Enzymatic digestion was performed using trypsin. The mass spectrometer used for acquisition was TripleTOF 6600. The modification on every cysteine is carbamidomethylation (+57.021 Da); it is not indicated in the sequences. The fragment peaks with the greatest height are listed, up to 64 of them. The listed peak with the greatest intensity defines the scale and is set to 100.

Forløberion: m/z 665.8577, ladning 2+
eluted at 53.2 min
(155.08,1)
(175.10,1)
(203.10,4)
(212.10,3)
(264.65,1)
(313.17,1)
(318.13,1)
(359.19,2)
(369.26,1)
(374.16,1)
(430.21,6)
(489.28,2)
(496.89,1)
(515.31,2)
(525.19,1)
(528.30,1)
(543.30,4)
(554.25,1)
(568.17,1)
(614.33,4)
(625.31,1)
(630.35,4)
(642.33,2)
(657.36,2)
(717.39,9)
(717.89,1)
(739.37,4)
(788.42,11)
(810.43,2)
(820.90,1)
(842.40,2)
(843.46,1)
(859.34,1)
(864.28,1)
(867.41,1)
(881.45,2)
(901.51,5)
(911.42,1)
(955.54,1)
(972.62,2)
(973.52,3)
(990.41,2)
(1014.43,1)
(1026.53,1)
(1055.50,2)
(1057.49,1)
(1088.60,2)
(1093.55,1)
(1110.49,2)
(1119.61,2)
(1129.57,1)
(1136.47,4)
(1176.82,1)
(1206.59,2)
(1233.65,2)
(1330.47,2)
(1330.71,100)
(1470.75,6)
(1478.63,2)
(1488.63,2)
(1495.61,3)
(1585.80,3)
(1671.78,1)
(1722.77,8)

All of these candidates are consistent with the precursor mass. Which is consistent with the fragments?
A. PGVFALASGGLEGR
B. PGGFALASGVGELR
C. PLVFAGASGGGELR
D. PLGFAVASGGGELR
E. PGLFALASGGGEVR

B; PGGFALASGVGELR. Matches among the b and y ions: 2 for A, 12 for B, 1 for C, 1 for D and 2 for E.

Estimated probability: 99%
Annotation: 155.08 is b2, 212.10 is b3, 359.19 is y7^2, 430.21 is b5, 543.30 is b6, 614.33 is b7, 630.35 is y6, 717.39 is y7, 788.42 is y8, 901.51 is y9, 955.54 is y10-NH3, 1119.61 is y11, 1233.65 is y13, 1330.71 is prec